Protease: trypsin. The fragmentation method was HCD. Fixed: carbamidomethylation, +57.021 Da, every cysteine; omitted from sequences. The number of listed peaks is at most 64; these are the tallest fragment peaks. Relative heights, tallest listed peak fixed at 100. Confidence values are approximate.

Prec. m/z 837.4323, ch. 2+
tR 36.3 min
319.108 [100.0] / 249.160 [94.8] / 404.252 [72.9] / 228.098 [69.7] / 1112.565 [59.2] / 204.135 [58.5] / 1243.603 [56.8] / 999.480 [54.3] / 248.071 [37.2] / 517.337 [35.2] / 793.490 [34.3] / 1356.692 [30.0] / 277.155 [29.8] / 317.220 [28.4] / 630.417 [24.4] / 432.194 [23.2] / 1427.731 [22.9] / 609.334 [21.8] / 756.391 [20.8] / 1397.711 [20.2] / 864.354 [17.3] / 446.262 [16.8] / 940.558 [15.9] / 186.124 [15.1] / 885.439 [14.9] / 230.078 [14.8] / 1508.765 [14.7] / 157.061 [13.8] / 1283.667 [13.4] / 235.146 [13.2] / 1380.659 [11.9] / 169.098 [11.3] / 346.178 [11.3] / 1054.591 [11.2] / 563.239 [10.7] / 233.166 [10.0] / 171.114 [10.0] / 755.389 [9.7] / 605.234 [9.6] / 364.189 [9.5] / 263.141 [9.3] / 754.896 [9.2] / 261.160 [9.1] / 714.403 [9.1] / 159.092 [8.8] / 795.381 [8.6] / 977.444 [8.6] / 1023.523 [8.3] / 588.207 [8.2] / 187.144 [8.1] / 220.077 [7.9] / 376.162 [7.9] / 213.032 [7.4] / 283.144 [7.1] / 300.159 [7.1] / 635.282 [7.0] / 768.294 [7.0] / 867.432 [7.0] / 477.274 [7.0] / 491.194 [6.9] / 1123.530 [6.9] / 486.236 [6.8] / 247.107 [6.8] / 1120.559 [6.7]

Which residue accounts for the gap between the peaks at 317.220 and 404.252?
For a gap of 87.032, the match is serine (S), with residue mass 87.032.

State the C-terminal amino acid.
K = lysine.

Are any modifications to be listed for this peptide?
No modification to report.

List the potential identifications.
YLNDNNFYIISIGK 0.99

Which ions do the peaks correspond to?
249.16 a2, 404.25 y4, 204.14 y2, 517.34 y5, 793.49 y7, 277.16 b2, 317.22 y3, 630.42 y6, 1397.71 y12, 864.35 b7-17, 940.56 y8, 186.12 y2-18, 1283.67 y11, 1054.59 y9, 376.16 NNF internal, 477.27 YIIS internal, 491.19 DNNF internal
Probably mixed in: SCALMINEFYEGIK, 2+, precursor 837.90. Ions: 248.07 b2, 319.11 b3, 432.19 b4, 446.26 y4, 756.39 y6, 885.44 y7, 999.48 y8, 1112.57 y9, 1243.60 y10, 1356.69 y11, 1427.73 y12